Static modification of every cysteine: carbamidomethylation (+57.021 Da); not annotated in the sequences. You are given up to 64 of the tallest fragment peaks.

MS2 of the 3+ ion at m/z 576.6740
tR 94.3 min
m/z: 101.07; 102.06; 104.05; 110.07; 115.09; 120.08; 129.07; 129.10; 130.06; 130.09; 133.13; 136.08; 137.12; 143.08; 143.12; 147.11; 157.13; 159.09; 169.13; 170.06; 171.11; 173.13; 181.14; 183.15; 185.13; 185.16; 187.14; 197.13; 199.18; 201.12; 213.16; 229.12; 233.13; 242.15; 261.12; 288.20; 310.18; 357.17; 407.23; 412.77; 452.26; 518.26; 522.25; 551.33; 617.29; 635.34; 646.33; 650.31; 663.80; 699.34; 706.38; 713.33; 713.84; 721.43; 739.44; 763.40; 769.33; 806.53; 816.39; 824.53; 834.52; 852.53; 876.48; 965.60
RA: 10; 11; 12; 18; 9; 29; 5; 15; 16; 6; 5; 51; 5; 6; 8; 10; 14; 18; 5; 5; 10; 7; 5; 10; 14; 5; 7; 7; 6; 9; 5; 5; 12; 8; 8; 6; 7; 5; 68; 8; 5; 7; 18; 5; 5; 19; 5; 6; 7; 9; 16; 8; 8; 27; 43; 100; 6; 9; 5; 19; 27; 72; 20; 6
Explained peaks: y1+ = 147.11; y2+ = 310.18; y3+ = 407.23; y4+ = 522.25; y5+ = 635.34; y6+ = 706.38; y7+ = 763.40; y8+ = 876.48; b7+ = 739.44; b8+ = 852.53; b9+ = 965.60; y1-H2O+ = 129.10; y1-NH3+ = 130.09; b4-H2O+ = 452.26; b5-H2O+ = 551.33; b7-H2O+ = 721.43; b8-H2O+ = 834.52; a1+ = 102.06; a8+ = 824.53; int(GA-CO) = 101.07; int(GA) = 129.07; int(LG-CO) = 143.12; int(AI-CO) = 157.13; int(LG) = 171.11; int(AI) = 185.13; int(VL-CO) = 185.16; int(LD-CO) = 201.12; int(VL) = 213.16; int(LD) = 229.12; int(PY-CO) = 233.13; int(LGA) = 242.15; int(PY) = 261.12; int(GALD) = 357.17; immonium Y = 136.08
Likeliest peptide: EAIRVLGLLGALDPYK
ID confidence: 99%
Chemical formula: C80H134N20O22
Precursor error: +1.2 ppm
Explained intensity: 72%
Bond coverage: 9 of 15
Protein match: Serine/threonine-protein kinase mTOR (MTOR, P42345)
Residues: 883-898
Organism: Homo sapiens
Measured neutral mass: 1727.000 Da
Order not shown by the fragments: E1-G7

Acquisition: Organism(s): Homo sapiens. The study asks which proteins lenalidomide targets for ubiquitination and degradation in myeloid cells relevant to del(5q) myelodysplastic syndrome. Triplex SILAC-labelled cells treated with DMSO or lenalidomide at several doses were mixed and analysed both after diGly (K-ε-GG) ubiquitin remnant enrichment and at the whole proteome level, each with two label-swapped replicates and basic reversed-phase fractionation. The sample: extract: whole proteome; method: triplex SILAC (light/medium/heavy), basic reversed-phase fractionation, Q Exactive; silac mix: light lenalidomide 1 uM, medium lenalidomide 10 uM, heavy DMSO; fraction: 08. Cleaved with trypsin. Precursor fragmentation: HCD.